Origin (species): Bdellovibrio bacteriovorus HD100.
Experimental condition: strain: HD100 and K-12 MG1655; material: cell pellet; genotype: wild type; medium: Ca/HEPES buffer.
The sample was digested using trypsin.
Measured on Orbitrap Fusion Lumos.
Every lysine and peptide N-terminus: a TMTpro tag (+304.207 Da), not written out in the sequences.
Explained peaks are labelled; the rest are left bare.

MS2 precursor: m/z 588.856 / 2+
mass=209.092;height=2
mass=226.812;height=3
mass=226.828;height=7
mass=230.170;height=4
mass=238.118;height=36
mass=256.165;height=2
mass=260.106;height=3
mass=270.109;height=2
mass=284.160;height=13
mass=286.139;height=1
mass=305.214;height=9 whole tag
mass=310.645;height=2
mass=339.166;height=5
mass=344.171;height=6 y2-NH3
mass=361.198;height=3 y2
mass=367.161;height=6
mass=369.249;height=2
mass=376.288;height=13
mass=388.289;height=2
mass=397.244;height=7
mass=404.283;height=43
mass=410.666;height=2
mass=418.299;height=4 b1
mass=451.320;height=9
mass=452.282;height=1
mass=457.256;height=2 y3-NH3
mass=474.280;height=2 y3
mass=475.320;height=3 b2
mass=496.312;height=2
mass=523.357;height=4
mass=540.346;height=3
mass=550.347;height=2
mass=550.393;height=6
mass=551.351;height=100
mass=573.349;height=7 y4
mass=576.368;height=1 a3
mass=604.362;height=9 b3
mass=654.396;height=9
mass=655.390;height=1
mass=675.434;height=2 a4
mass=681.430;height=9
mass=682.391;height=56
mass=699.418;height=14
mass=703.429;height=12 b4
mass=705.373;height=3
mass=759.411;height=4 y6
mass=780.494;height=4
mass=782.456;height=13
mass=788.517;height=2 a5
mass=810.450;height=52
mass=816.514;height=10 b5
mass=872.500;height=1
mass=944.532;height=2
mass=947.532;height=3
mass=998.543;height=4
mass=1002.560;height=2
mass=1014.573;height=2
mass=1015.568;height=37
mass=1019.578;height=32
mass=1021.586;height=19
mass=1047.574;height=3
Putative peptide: LGEVLWR
Posterior probability: 90%
Runners-up: none
Molecular formula: C49[13C]7H90N12[15N]2O13
Intensity explained: 12%
Bonds covered: 5 of 6
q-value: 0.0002
Protein match: Protease heat shock protein (htpx, Q6MJH9)